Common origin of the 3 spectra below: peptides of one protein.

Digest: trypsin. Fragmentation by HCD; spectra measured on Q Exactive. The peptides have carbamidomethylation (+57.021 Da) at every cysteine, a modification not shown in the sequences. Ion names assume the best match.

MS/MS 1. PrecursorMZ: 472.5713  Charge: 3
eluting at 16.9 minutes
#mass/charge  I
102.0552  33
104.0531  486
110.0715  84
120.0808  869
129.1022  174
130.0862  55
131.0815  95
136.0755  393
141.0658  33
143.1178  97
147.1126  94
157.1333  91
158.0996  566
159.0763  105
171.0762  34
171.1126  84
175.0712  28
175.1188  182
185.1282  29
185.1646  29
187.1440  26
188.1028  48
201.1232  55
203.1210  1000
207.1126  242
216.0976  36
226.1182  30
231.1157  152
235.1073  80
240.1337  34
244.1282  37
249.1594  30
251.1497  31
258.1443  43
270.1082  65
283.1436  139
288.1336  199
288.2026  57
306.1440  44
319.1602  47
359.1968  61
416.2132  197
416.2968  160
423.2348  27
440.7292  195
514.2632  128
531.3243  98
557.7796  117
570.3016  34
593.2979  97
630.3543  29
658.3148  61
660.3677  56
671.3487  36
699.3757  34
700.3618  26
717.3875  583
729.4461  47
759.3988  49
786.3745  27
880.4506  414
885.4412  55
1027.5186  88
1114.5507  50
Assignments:
175.1188 → y1
288.2026 → y2
416.2968 → y3
531.3243 → y4
660.3677 → y5
717.3875 → y6
359.1968 → y6++
880.4506 → y7
440.7292 → y7++
1027.5186 → y8
514.2632 → y8++
1114.5507 → y9
557.7796 → y9++
593.2979 → y10++
231.1157 → b2
699.3757 → y6-H2O
700.3618 → y6-NH3
203.1210 → a2
131.0815 → int AS-CO
141.0658 → int AS-H2O
143.1178 → int VA-CO
159.0763 → int AS
171.1126 → int VA
207.1126 → int SF-CO
235.1073 → int SF
240.1337 → int VAS-H2O
244.1282 → int DK
258.1443 → int VAS
288.1336 → int ASF-H2O
306.1440 → int ASF
102.0552 → imm(E)
104.0531 → imm(M)
120.0808 → imm(F)
136.0755 → imm(Y)
Plausible peptides: {"MVASFYGEDKIR": "99%"}
Probably co-isolated: DSLRGEINIPGDK, 3+, precursor 471.92. Ions: y1 147.1126, y3 319.1602, y4 416.2132, b6 658.3148, b8 885.4412

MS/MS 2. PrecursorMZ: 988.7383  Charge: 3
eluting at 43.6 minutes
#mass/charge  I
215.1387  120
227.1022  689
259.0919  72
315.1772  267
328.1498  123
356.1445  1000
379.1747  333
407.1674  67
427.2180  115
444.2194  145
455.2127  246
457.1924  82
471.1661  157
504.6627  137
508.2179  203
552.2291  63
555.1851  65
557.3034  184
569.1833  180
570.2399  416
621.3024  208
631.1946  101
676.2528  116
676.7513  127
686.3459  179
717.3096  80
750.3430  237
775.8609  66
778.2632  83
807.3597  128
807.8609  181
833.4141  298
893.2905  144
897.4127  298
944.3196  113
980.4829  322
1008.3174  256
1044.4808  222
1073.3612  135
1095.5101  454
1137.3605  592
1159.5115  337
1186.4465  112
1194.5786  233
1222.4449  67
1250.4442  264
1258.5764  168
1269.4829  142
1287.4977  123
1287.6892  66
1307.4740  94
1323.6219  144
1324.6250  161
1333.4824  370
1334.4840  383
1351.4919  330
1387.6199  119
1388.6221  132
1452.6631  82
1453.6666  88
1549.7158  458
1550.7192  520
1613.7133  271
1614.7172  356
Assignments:
379.1747 → y3
508.2179 → y4
621.3024 → y5
750.3430 → y6
897.4127 → y7
1044.4808 → y8
1159.5115 → y9
1258.5764 → y10
1387.6199 → y11
1613.7133 → y13
807.3597 → y13++
471.1661 → b4
631.1946 → b5
778.2632 → b6
893.2905 → b7
1008.3174 → b8
504.6627 → b8++
1137.3605 → b9
569.1833 → b9++
1250.4442 → b10
1351.4919 → b11
676.2528 → b11++
315.1772 → y3-CH4SO
444.2194 → y4-CH4SO
557.3034 → y5-CH4SO
686.3459 → y6-CH4SO
833.4141 → y7-CH4SO
980.4829 → y8-CH4SO
1095.5101 → y9-CH4SO
1194.5786 → y10-CH4SO
1323.6219 → y11-CH4SO
1452.6631 → y12-CH4SO
1549.7158 → y13-CH4SO
407.1674 → b4-CH4SO
944.3196 → b8-CH4SO
1073.3612 → b9-CH4SO
1186.4465 → b10-CH4SO
1287.4977 → b11-CH4SO
1333.4824 → b11-H2O
1222.4449 → a10
328.1498 → int TPE
356.1445 → int PEE
455.2127 → int PEEV
457.1924 → int TPEE
570.2399 → int PEEVD
717.3096 → int PEEVDF
676.7513 → b11++ isotope
807.8609 → y13++ isotope
1324.6250 → y11-CH4SO isotope
1334.4840 → b11-H2O isotope
1388.6221 → y11 isotope
1453.6666 → y12-CH4SO isotope
1550.7192 → y13-CH4SO isotope
1614.7172 → y13 isotope
Plausible peptides: {"M(+15.99)GEHCFDDELTPEEVDFFELEGM(+15.99)R": "99%"}

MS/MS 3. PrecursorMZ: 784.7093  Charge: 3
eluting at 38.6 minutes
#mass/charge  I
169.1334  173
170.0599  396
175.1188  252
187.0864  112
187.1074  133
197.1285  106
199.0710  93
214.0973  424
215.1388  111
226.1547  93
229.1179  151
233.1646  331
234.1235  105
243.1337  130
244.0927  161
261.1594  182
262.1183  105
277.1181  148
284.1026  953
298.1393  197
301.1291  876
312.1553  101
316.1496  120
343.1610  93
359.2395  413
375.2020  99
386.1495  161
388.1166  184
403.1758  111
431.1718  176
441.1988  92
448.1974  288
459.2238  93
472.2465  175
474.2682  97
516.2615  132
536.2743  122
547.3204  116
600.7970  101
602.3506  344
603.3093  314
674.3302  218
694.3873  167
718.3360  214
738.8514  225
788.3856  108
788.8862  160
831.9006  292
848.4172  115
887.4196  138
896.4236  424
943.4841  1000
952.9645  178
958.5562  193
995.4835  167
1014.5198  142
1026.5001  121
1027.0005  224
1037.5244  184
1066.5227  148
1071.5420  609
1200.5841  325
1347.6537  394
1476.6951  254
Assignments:
175.1188 → y1
359.2395 → y3
474.2682 → y4
603.3093 → y5
718.3360 → y6
943.4841 → y8
472.2465 → y8++
1014.5198 → y9
1071.5420 → y10
536.2743 → y10++
1200.5841 → y11
600.7970 → y11++
1347.6537 → y12
674.3302 → y12++
1476.6951 → y13
738.8514 → y13++
788.3856 → y14++
831.9006 → y15++
896.4236 → y16++
952.9645 → y17++
1026.5001 → y18++
301.1291 → b2
448.1974 → b3
887.4196 → y16-H2O++
284.1026 → b2-NH3
431.1718 → b3-NH3
187.1074 → int SV
215.1388 → int IE-CO
226.1547 → int PK
229.1179 → int VE
233.1646 → int FI-CO
234.1235 → int NF-CO
243.1337 → int IE
261.1594 → int FI
262.1183 → int NF
277.1181 → int EF
298.1393 → int ESV-H2O
316.1496 → int ESV
375.2020 → int NFI
788.8862 → y14++ isotope
1027.0005 → y18++ isotope
Plausible peptides: {"WNFIESVEFEGAPKDEDLAR": "99%"}

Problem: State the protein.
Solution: Beta-lactamase domain protein (Cthe_1485, A3DFI5, Acetivibrio thermocellus).

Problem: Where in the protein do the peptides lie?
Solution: MVASFYGEDKIR (121-132), MGEHCFDDELTPEEVDFFELEGMR (184-207), WNFIESVEFEGAPKDEDLAR (380-399).

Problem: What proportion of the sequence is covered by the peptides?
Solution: The coverage comes to 56 of 417 residues, or 13%.